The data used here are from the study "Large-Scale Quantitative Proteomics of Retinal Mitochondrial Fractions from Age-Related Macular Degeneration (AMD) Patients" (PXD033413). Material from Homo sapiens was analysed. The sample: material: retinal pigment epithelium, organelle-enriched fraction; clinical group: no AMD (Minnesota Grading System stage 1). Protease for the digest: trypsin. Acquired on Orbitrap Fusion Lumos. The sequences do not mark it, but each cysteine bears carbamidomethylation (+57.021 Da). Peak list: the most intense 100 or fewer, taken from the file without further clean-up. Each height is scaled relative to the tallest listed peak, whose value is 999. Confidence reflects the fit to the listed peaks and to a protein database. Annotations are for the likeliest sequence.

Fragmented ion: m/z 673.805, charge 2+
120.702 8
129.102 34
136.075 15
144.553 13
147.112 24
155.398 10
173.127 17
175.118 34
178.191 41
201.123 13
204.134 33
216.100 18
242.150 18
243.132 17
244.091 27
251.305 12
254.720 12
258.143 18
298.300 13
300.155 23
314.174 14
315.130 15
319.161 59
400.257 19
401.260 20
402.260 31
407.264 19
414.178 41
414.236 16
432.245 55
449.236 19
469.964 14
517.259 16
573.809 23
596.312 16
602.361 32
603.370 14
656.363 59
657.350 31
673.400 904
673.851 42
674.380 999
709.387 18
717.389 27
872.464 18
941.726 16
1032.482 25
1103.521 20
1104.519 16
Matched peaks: 175.118: y1 +R, 449.236: y3 +HH, 596.312: y4 +F, 709.387: y5 +I, 872.464: y6 +Y, 1032.482: y7 +C, 1103.521: y8 +A, 244.091: b2 +DQ, 315.130: b3 +A, 216.100: a2, 136.075: Imm-Y, 1104.519: y8 isotope
Possible sequences: {"DQACYIFHHR": 0.99}
PTMs: only the fixed ones
Formula: C59H83N19O16S
Calculated mass: 1345.5986 Da
Share of listed intensity explained: 8%
Taxon: Homo sapiens
Observed mass: 1345.595 Da
Order not shown by the fragments: D1-Q2